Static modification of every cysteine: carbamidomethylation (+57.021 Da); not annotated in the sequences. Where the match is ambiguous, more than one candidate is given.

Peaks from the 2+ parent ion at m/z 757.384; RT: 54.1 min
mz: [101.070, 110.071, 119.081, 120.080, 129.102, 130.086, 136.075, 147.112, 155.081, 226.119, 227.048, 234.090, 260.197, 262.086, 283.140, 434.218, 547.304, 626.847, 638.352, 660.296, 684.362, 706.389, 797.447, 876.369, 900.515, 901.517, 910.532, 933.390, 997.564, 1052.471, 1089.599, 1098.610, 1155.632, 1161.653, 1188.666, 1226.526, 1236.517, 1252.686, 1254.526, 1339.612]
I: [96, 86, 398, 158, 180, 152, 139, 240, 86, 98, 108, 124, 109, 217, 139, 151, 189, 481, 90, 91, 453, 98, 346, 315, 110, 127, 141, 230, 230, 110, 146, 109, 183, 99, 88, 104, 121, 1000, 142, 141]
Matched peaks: {"y(4)": 434.218, "y(5)": 547.304, "y(6)": 684.362, "y(7)": 797.447, "y(8)": 910.532, "y(9)": 997.564, "y(10)": 1098.610, "y(11)": 1155.632, "y(12)": 1252.686, "y(12)++": 626.847, "b(2)": 262.086, "a(2)": 234.090, "int PG": 155.081, "imm H": 110.071}
Candidate: TCPGTSLLHIMAGR - 99%
PTMs: only the fixed ones; Chemical formula: C63H108N20O19S2; Theoretical neutral mass: 1512.7541 Da; Explained intensity: 50%; Bond coverage: 9 of 13; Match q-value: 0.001; Protein match: Hemopexin (HPX, A0A6J2C3G1); Protein positions: 366-379; Protein's organism: Zalophus californianus; Precursor neutral mass: 1512.753 Da; Cleavage: one end was not made by the enzyme

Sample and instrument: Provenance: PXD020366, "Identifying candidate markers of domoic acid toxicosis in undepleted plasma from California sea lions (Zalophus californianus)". Sample: Zalophus californianus. The sample: material: plasma, undepleted. The proteins had been digested by trypsin. The measurements were made on Orbitrap Fusion Lumos.